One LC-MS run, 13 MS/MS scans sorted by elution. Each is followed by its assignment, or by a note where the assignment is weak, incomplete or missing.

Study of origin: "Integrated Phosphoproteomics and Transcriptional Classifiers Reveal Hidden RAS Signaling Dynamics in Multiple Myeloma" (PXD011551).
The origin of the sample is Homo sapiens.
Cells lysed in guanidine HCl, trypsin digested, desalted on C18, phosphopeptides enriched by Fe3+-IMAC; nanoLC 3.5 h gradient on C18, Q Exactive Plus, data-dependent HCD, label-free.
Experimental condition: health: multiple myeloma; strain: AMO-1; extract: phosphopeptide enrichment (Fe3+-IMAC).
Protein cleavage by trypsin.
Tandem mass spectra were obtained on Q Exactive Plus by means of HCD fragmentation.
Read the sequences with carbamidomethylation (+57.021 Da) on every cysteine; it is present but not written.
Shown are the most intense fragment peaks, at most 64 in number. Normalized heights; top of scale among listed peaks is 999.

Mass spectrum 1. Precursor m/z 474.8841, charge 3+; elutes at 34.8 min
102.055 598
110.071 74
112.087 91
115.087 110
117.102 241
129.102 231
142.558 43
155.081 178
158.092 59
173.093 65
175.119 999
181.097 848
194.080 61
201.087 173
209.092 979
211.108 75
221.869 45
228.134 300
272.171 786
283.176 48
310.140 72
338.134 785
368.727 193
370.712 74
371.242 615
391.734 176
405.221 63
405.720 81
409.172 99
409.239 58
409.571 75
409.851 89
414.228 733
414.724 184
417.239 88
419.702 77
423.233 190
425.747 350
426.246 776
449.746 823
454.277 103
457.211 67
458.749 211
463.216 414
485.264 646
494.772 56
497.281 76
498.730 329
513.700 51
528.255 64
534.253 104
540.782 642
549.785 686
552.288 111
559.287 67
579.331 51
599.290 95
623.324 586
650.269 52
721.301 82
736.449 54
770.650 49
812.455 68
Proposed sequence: EPEAASSRGS[Phospho]PVR
Conf.: medium
Next best: EPEAASS[Phospho]RGSPVR - very low
Protein match: Ubiquitin carboxyl-terminal hydrolase 39 (USP39, Q53GS9) | Taxon: Homo sapiens | Neutral mass: 1421.630 Da
Peak assignments (first sequence): a1+ 102.055, immonium R-NH3 112.087, y1-NH3+ 158.092, int(EA-CO) 173.093, y1+ 175.119, int(EA) 201.087, b2-H2O+ 209.092, b3-H2O+ 338.134, y7-H3PO4++ 370.712, y3+ 371.242, b4-H2O+ 409.172, y8-H3PO4++ 414.228, y7++ 419.702, y9-H3PO4++ 449.746, y8++ 463.216, y10-H3PO4++ 485.264, y5-H3PO4+ 497.281, y9++ 498.730, y10++ 534.253, y11-H3PO4++ 549.785

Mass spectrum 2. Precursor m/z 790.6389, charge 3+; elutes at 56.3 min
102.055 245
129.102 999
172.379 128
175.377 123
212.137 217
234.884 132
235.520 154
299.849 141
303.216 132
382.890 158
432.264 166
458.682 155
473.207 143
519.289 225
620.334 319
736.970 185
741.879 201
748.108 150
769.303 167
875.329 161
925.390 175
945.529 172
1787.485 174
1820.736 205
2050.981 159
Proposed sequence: KM[Oxidation]LGEDS[Phospho]DEEEEM[Oxidation]DTSERK
Conf.: low
Next best: none close
Neutral mass: 2368.895 Da
Peak assignments: immonium E 102.055, y1-H2O+ 129.102, b2-CH4SO+ 212.137, y2+ 303.216, y3+ 432.264, y4+ 519.289, y5+ 620.334, parent-CH4SO+++ 769.303

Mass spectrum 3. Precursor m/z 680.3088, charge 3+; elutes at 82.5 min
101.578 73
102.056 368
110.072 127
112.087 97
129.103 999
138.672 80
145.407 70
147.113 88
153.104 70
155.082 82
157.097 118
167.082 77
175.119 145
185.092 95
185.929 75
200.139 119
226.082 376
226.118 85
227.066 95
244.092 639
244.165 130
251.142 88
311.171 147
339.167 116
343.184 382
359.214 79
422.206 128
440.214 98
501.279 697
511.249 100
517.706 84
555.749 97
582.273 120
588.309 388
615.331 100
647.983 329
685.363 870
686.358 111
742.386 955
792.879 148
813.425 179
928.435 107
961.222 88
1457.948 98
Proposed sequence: ENITAKAS[Phospho]SEDAGPSPQTR
Conf.: low
Next best: ENITAKASS[Phospho]EDAGPSPQTR - very low; ENIT[Phospho]AKASSEDAGPSPQTR - very low
Protein match: Sickle tail protein homolog (KIAA1217, Q5T5P2) | Taxon: Homo sapiens | Neutral mass: 2037.905 Da
Peak assignments (first sequence): a1+ 102.056, immonium R-NH3 112.087, int(GP) 155.082, int(PS-CO) 157.097, int(PS-H2O) 167.082, y1+ 175.119, int(PS) 185.092, int(AK) 200.139, b2-H2O+ 226.082, int(PQ) 226.118, b2-NH3+ 227.066, b2+ 244.092, y4++ 251.142, b3-H2O+ 339.167, y6++ 343.184, b4-H2O+ 440.214, y4+ 501.279, b5-H2O+ 511.249, y5+ 588.309, y6+ 685.363, y7+ 742.386, y16-H3PO4++ 792.879, y8+ 813.425

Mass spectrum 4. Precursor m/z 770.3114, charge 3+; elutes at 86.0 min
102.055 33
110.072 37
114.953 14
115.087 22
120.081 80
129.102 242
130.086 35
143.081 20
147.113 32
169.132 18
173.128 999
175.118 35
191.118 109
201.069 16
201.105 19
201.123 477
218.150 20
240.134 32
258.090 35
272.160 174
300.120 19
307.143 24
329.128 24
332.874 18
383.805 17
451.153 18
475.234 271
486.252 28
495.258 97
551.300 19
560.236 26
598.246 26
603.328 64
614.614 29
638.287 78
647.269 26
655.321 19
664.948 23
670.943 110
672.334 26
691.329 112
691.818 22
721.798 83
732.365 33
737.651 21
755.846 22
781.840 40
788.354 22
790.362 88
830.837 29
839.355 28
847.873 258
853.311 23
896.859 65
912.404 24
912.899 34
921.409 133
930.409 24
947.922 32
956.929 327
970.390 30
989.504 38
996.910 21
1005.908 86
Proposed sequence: SLAFDS[Phospho]EHS[Phospho]ADEKEKPCAK
Conf.: high
Next best: none close
Monoisotopic mass: 2307.9120 Da | Protein match: Histone-lysine N-methyltransferase, H3 lysine-36 specific (NSD1, Q96L73) | Taxon: Homo sapiens | Neutral mass: 2307.912 Da
Peak assignments: immonium E 102.055, immonium H 110.072, immonium F 120.081, y1-H2O+ 129.102, y1-NH3+ 130.086, y1+ 147.113, a2+ 173.128, b2+ 201.123, y2+ 218.150, int(PC) 258.090, b3+ 272.160, int(PCA) 329.128, y4+ 475.234, y8-H2O++ 486.252, y8++ 495.258, y5+ 603.328, y12-H3PO4++ 691.329, y6+ 732.365, parent-H3PO4+++ 737.651, y13-H3PO4++ 755.846, y14-H3PO4++ 839.355, y15-H3PO4++ 896.859, y16-H3PO4++ 970.390, y8+ 989.504, y17-H3PO4++ 1005.908

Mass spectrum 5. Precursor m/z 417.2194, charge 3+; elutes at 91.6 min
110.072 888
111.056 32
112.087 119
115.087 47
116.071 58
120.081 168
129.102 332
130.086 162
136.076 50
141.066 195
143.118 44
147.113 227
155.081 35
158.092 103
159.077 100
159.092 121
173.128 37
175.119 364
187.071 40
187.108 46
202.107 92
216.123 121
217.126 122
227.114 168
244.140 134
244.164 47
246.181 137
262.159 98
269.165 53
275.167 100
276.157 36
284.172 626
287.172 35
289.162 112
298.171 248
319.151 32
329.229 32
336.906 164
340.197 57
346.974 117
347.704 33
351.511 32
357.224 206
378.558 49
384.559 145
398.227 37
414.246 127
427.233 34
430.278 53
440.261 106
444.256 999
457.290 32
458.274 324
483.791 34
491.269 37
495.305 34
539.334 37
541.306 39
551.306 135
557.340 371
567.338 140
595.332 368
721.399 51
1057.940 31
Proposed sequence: SRLTHLS[Phospho]LSR
Conf.: medium
Next best: SRLTHLSLS[Phospho]R - very low
Protein match: M-phase inducer phosphatase 2 (CDC25B, P30305) | Taxon: Homo sapiens | Neutral mass: 1248.636 Da
Peak assignments (first sequence): immonium H 110.072, immonium R-NH3 112.087, y1-NH3+ 158.092, y1+ 175.119, b2-NH3+ 227.114, b2+ 244.140, b5-H2O++ 289.162, b5++ 298.171, a3+ 329.229, b3-NH3+ 340.197, y6-H3PO4++ 347.704, b3+ 357.224, parent-H3PO4+++ 384.559, y7-H3PO4++ 398.227, a4+ 430.278, b4-H2O+ 440.261, y4-H3PO4+ 444.256, b4+ 458.274, y5-H3PO4+ 557.340, a5+ 567.338, b5+ 595.332

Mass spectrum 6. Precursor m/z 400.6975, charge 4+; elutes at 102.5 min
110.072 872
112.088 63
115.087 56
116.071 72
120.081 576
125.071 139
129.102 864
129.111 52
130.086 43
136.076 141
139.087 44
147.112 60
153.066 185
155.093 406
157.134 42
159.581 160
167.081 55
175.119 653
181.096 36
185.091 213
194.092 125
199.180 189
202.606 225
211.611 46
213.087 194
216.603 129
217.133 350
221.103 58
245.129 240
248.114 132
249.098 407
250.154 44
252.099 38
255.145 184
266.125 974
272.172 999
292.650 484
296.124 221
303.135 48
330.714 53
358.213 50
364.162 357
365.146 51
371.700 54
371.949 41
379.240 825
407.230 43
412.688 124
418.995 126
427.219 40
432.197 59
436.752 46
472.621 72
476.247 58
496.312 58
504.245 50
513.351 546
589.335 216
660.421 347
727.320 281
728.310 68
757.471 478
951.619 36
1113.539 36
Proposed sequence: HQPST[Phospho]PDPFLKPR
Conf.: low
Next best: HQPS[Phospho]TPDPFLKPR - low
Protein match: Histone-lysine N-methyltransferase 2D (KMT2D, O14686) | Taxon: Homo sapiens | Neutral mass: 1598.761 Da
Peak assignments (first sequence): immonium H 110.072, immonium R-NH3 112.088, immonium F 120.081, int(PS-H2O) 167.081, y1+ 175.119, int(PS) 185.091, int(PD) 213.087, b4-H2O++ 216.603, int(PF-CO) 217.133, int(PF) 245.129, b2-H2O+ 248.114, b2-NH3+ 249.098, y2-NH3+ 255.145, b2+ 266.125, y2+ 272.172, y5++ 330.714, int(PFL) 358.213, y6++ 379.240, b4-H2O+ 432.197, y7++ 436.752, y4+ 513.351, y5+ 660.421, y6+ 757.471

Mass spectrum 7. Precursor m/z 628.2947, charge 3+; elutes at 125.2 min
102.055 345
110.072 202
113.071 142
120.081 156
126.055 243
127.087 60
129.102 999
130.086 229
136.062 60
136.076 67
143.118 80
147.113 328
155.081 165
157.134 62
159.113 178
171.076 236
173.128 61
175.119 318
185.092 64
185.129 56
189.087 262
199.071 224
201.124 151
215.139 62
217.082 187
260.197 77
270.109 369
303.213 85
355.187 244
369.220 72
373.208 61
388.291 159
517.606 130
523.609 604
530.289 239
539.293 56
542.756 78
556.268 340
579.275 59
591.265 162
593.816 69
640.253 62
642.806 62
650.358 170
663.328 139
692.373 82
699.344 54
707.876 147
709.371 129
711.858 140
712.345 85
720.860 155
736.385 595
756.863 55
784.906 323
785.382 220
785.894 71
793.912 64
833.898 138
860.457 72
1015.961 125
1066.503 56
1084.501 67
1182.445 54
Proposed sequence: ESPGDLTRS[Phospho]PEMDKLK
Conf.: medium
Next best: ESPGDLT[Phospho]RSPEMDKLK - very low
Protein match: Zinc finger ZZ-type and EF-hand domain-containing protein 1 (ZZEF1, O43149) | Taxon: Homo sapiens | Neutral mass: 1881.862 Da
Peak assignments (first sequence): a1+ 102.055, y1-H2O+ 129.102, y1-NH3+ 130.086, y1+ 147.113, a2+ 189.087, b2-H2O+ 199.071, b2+ 217.082, y2+ 260.197, int(PGD) 270.109, y3+ 388.291, y14+++ 556.268, y10-H3PO4++ 593.816, y10++ 642.806, y11-H3PO4++ 650.358, y11++ 699.344, y12-H3PO4++ 707.876, y13-H3PO4++ 736.385, y12++ 756.863, y14-H3PO4++ 784.906, y13++ 785.382, y14++ 833.898, y7+ 860.457

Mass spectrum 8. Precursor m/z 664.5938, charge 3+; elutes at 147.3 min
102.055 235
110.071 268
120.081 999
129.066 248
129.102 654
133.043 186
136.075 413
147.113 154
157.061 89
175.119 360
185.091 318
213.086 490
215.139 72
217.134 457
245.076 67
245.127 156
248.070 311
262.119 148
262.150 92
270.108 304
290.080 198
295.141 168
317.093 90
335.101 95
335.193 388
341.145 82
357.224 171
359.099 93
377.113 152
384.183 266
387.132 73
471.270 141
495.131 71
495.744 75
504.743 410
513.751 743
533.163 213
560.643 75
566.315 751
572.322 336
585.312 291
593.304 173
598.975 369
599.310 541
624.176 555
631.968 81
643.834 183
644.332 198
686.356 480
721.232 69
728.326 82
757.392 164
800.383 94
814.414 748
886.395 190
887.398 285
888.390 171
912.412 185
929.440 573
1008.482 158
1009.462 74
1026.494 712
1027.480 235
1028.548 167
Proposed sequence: CSSCEPFPDGATNNLS[Phospho]R
Conf.: high
Next best: none close
Monoisotopic mass: 1990.7550 Da | Protein match: B-cell lymphoma/leukemia 10 (BCL10, O95999) | Taxon: Homo sapiens | Neutral mass: 1990.760 Da
Peak assignments: immonium E 102.055, immonium F 120.081, a1+ 133.043, y1+ 175.119, b2+ 248.070, int(PDG) 270.108, b3-H2O+ 317.093, b3+ 335.101, int(PDGA) 341.145, y3-H3PO4+ 357.224, int(SCE-H2O) 359.099, int(SCE) 377.113, int(CEP) 387.132, y4-H3PO4+ 471.270, b4+ 495.131, y10-H3PO4++ 513.751, y5-H3PO4+ 585.312, b5+ 624.176, y6-H3PO4+ 686.356, b6+ 721.232, y7-H3PO4+ 757.392, y8-H3PO4+ 814.414, y9-H3PO4+ 929.440, y10-H3PO4+ 1026.494

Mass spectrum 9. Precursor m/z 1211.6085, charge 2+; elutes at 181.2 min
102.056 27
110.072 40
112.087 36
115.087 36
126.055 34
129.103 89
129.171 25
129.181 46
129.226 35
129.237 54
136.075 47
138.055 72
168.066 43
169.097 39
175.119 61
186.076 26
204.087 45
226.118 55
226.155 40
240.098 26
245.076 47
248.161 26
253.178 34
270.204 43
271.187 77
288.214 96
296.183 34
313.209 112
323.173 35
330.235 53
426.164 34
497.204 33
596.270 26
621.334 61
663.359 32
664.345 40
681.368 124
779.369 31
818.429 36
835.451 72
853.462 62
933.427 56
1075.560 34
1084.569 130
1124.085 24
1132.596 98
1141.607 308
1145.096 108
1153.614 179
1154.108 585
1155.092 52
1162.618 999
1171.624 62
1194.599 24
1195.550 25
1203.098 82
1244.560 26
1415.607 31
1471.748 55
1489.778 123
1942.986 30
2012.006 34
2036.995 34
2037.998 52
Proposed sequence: RRS[Phospho]LPAGDALYLSFNPPQPSR
Conf.: fairly high
Next best: none close
Monoisotopic mass: 2421.1954 Da | Protein match: Rho guanine nucleotide exchange factor 2 (ARHGEF2, Q92974) | Taxon: Homo sapiens | Neutral mass: 2421.202 Da
Peak assignments: immonium R-NH3 112.087, immonium Y 136.075, int(PA) 169.097, y1+ 175.119, int(PQ) 226.118, b2-NH3+ 296.183, b2+ 313.209, int(PPQ) 323.173, y6-H2O+ 663.359, y6-NH3+ 664.345, y6+ 681.368, b8-H3PO4+ 835.451, b8+ 933.427, b20-H3PO4++ 1075.560, y20-H3PO4++ 1084.569, parent-H3PO4++ 1162.618, parent-NH3++ 1203.098, y13+ 1489.778, y18+ 1942.986, y19-H3PO4+ 2012.006

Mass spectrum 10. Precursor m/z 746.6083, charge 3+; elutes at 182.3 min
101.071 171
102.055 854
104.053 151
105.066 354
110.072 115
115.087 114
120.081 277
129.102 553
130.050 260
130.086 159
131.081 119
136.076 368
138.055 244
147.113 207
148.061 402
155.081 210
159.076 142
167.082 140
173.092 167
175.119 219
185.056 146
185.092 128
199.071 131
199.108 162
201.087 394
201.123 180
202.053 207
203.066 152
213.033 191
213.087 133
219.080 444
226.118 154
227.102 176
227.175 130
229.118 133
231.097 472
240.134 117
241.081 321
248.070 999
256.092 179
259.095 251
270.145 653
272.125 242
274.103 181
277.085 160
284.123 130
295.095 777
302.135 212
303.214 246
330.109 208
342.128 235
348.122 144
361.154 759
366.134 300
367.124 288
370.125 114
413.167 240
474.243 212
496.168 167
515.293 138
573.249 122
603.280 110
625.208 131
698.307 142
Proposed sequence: SCLLEEEEES[Phospho]GEEAAEAM[Oxidation]E
Conf.: fairly high
Next best: none close
Monoisotopic mass: 2236.7913 Da | Protein match: Ribonuclease P/MRP protein subunit POP5 (POP5, Q969H6) | Taxon: Homo sapiens | Neutral mass: 2236.803 Da
Peak assignments: immonium E 102.055, immonium M 104.053, y1-H2O+ 130.050, y1+ 148.061, y2-CH4SO+ 231.097, b2+ 248.070, int(EAA) 272.125, y2-H2O+ 277.085, y2+ 295.095, y3-CH4SO+ 302.135, y3-H2O+ 348.122, b3+ 361.154, y3+ 366.134, b4+ 474.243, y6-CH4SO+ 573.249, b5+ 603.280

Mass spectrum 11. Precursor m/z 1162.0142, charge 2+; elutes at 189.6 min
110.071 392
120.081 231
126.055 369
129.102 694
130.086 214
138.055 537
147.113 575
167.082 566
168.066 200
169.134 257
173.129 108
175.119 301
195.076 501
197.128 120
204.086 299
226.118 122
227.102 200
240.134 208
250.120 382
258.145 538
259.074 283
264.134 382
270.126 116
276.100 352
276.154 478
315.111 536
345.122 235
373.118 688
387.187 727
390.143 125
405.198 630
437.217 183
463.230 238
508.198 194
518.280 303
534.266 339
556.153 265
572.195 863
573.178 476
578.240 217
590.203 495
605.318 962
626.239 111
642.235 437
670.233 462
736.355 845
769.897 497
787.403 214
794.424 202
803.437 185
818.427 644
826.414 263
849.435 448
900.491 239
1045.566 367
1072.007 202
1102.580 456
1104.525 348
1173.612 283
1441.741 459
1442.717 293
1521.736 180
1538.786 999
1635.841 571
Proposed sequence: QM[Oxidation]NMS[Phospho]PPPGNAGPVIMSIEEK
Conf.: high
Next best: none close
Monoisotopic mass: 2322.0095 Da | Neutral mass: 2322.014 Da
Peak assignments: y1-H2O+ 129.102, y1-NH3+ 130.086, y1+ 147.113, int(PV-CO) 169.134, int(PV) 197.128, int(AGP) 226.118, y2-H2O+ 258.145, b2-NH3+ 259.074, b2+ 276.100, y2+ 276.154, b3-NH3+ 373.118, y3-H2O+ 387.187, b3+ 390.143, y3+ 405.198, int(PPGNA) 437.217, int(PPPGN) 463.230, y4+ 518.280, int(PPPGNA) 534.266, b5-H3PO4+ 590.203, y5+ 605.318, y6+ 736.355, y15++ 769.897, y16++ 818.427, y7+ 849.435, y9+ 1045.566, y10+ 1102.580, y11+ 1173.612, y14+ 1441.741, y15-NH3+ 1521.736, y15+ 1538.786, y16+ 1635.841

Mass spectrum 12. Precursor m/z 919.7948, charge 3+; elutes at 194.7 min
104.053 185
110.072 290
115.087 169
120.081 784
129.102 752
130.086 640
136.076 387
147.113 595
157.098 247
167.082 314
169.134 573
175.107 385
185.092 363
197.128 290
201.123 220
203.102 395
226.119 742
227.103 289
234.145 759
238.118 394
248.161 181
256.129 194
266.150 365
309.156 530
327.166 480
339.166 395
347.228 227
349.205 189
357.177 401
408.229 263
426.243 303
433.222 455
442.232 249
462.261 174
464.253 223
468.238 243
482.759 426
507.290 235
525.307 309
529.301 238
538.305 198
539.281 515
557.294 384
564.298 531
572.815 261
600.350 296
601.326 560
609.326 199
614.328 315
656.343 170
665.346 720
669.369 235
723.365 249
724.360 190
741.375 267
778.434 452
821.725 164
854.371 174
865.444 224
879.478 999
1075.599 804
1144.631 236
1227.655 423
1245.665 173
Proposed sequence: TTPSATSLPQTVVMTS[Phospho]PVTLTSQTTK
Conf.: fairly high
Next best: none close
Monoisotopic mass: 2756.3555 Da | Protein match: Cyclic AMP-dependent transcription factor ATF-1 (ATF1, P18846) | Taxon: Homo sapiens | Neutral mass: 2756.363 Da
Peak assignments: immonium M 104.053, y1-H2O+ 129.102, y1-NH3+ 130.086, y1+ 147.113, y3++ 175.107, b2-H2O+ 185.092, b2+ 203.102, int(PSA-H2O) 238.118, y2+ 248.161, int(PSA) 256.129, int(PQT-H2O) 309.156, int(PQT) 327.166, y3+ 349.205, int(TPSA) 357.177, int(PQTVV) 525.307, y10-H2O++ 529.301, y10++ 538.305, int(PSATSL) 557.294, y5+ 564.298, y11-H3PO4++ 572.815, int(PQTVVM) 656.343, y6+ 665.346, b8-H2O+ 741.375, y7+ 778.434, y8+ 879.478, y10+ 1075.599, y11-H3PO4+ 1144.631, y12-H3PO4+ 1245.665

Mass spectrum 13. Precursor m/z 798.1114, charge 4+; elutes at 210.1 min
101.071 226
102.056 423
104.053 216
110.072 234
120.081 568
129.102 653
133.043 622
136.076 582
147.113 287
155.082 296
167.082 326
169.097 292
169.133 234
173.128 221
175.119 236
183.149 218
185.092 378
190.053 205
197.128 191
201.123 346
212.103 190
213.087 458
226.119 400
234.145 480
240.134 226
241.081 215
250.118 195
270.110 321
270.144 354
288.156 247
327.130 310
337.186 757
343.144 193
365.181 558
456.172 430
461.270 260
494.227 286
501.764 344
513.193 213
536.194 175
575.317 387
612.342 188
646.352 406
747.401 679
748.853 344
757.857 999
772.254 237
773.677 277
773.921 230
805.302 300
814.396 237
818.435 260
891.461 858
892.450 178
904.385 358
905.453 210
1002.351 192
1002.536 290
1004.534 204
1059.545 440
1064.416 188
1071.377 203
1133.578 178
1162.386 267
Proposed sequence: NYS[Phospho]PTEMVCISSLLPDGGEGPSATANGGLSK
Conf.: fairly high
Next best: NYSPT[Phospho]EMVCISSLLPDGGEGPSATANGGLSK - very low
Monoisotopic mass: 3188.4043 Da | Protein match: P-selectin glycoprotein ligand 1 (SELPLG, Q14242) | Taxon: Homo sapiens | Neutral mass: 3188.416 Da
Peak assignments (first sequence): immonium E 102.056, immonium M 104.053, y1-H2O+ 129.102, immonium C(cam) 133.043, immonium Y 136.076, y1+ 147.113, y2+ 234.145, a2+ 250.118, int(PDG) 270.110, y6++ 288.156, int(PDGG) 327.130, int(PDGGE) 456.172, y5+ 461.270, y11++ 501.764, int(PDGGEG) 513.193, y6+ 575.317, y7+ 646.352, y8+ 747.401, y17-H2O++ 748.853, y17++ 757.857, b6+ 772.254, y18++ 814.396, y9+ 818.435, b8-H3PO4+ 904.385, y10+ 905.453, b8+ 1002.351, y11+ 1002.536, y12+ 1059.545, b9-H3PO4+ 1064.416, b9+ 1162.386